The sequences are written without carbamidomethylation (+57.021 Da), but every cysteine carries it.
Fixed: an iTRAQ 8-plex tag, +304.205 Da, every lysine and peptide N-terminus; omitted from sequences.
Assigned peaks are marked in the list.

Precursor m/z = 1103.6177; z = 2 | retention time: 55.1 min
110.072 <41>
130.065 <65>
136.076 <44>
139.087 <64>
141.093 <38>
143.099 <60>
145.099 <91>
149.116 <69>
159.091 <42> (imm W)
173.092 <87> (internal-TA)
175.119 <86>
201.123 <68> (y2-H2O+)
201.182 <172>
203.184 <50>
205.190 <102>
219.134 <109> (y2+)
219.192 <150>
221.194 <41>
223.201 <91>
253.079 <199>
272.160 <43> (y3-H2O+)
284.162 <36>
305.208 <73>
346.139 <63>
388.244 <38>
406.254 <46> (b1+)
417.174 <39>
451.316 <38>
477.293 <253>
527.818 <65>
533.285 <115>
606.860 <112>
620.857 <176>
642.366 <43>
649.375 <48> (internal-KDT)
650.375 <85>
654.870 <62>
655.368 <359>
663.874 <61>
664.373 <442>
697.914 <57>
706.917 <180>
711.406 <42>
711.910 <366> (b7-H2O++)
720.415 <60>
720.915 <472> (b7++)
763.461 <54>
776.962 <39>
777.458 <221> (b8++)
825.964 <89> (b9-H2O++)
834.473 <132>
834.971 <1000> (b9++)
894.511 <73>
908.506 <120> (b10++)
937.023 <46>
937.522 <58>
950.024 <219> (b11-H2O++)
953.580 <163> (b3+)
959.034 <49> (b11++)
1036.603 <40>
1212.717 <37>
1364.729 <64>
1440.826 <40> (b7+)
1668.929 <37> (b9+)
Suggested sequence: TKDTWSLIDFTATV (confident)
Calculated monoisotopic mass: 2205.2143 Da | Matched intensity: 43% | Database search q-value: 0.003 | Protein match: Putative lysosome-associated membrane glycoprotein 1 (C7M84_007133, A0A423TD31) | Taxon: Penaeus vannamei | Order taken from the database: K2-D3, T4-L7, T13-V14

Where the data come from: Species: Penaeus vannamei. Proteins were subjected to digestion with trypsin. The mass spectrometer used for acquisition was Q Exactive HF.